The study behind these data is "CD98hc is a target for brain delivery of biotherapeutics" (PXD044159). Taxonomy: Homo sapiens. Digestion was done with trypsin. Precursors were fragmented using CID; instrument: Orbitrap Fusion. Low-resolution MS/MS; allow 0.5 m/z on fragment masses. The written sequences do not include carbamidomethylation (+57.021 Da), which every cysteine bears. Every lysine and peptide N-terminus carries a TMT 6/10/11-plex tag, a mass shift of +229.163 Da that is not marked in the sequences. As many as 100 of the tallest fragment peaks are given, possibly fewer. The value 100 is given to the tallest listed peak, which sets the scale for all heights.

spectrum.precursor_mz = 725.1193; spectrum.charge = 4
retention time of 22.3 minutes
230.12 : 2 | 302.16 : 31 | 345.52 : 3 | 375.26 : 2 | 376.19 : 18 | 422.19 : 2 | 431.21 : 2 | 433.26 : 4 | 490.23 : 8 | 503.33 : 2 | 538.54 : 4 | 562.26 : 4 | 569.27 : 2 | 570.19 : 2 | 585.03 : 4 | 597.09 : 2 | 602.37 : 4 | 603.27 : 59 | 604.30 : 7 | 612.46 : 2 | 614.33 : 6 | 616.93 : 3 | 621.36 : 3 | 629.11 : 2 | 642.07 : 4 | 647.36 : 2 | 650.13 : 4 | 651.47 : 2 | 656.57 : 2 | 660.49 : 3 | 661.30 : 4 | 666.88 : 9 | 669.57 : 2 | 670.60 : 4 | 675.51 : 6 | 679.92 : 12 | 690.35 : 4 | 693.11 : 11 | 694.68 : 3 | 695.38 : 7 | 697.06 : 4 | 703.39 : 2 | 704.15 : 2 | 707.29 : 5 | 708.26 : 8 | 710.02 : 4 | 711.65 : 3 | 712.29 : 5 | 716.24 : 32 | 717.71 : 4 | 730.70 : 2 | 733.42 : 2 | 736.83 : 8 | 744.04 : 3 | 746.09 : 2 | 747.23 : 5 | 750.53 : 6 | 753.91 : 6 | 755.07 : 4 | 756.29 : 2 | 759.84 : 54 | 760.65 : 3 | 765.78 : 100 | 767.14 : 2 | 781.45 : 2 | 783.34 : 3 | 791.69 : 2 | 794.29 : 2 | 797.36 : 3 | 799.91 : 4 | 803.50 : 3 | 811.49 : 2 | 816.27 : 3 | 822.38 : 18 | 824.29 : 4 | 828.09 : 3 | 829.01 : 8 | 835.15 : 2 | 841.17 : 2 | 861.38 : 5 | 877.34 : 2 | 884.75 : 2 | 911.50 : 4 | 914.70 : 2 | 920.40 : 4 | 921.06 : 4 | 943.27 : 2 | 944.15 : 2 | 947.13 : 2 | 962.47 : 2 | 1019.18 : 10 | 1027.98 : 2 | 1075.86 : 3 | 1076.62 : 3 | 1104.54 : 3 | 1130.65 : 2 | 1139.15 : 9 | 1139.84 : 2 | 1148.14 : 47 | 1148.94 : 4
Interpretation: GEP[+15.9949]GPQGHAGAQGPP[+15.9949]GPP[+15.9949]GINGSP[+15.9949]GGK
Confidence: toss-up
Close rivals: GEPGP[+15.9949]QGHAGAQGPP[+15.9949]GPP[+15.9949]GINGSP[+15.9949]GGK - long shot
Localization is not certain.
Peak assignments (top candidate): y4 (603.27); b23^2+ (1148.14); y4^2+ (302.16); y1 (376.19); b20^2+ (1019.18); b23-18^2+ (1139.15); b12^2+ (666.88); y3 (490.23); b16^2+ (829.01); y4 M+1 (604.30); y7 (861.38); y6 (747.23); y5 (690.35); y2 (433.26); y18^2+ (911.50); b6 (811.49)